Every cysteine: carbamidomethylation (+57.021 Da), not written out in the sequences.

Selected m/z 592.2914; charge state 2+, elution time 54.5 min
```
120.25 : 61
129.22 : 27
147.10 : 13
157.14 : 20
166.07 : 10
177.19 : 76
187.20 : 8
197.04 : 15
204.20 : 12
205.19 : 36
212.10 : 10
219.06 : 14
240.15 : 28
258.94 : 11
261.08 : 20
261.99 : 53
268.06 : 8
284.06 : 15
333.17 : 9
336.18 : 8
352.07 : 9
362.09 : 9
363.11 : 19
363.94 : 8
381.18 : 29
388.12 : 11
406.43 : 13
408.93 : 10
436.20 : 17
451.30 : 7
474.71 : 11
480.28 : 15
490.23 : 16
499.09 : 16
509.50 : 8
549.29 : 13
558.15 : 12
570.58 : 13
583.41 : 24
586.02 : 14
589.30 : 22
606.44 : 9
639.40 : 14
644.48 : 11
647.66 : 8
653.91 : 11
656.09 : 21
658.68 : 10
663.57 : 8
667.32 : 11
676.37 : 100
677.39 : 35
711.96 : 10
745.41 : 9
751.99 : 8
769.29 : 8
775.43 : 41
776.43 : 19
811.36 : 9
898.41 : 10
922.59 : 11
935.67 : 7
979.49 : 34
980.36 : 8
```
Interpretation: GFGFVSVNDGGK [confident]
Modified residues: none
Calculated monoisotopic mass: 1182.5669 Da
Precursor mass error: +1.1 ppm
Share of listed intensity explained: 53%
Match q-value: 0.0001
Residues whose order the peaks leave open: G1-F2, V7-D9
Peak annotations: 120.25 (immonium F); 147.10 (y1); 177.19 (a2); 204.20 (y2); 205.19 (b2); 261.08 (y3); 261.99 (b3); 381.18 (a4); 480.28 (a5); 490.23 (y5 or b5-H2O); 583.41 (precursor-H2O^2+); 589.30 (y6); 676.37 (y7); 677.39 (y7 M+1); 775.43 (y8); 776.43 (y8 M+1); 922.59 (y9); 979.49 (y10)

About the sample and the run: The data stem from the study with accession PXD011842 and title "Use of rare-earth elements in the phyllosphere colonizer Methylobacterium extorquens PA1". The biological source of the sample is Methylorubrum extorquens PA1. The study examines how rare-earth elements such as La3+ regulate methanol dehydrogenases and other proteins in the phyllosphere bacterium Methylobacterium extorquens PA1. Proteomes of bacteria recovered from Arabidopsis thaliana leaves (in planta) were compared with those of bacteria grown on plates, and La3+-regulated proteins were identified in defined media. The sample: strain: PA1; material: bacterial cells; setting: in planta (Arabidopsis thaliana phyllosphere). Protein digestion was performed with trypsin. MS/MS on Orbitrap Fusion, fragmentation by HCD. Fragment tolerance: 0.5 m/z.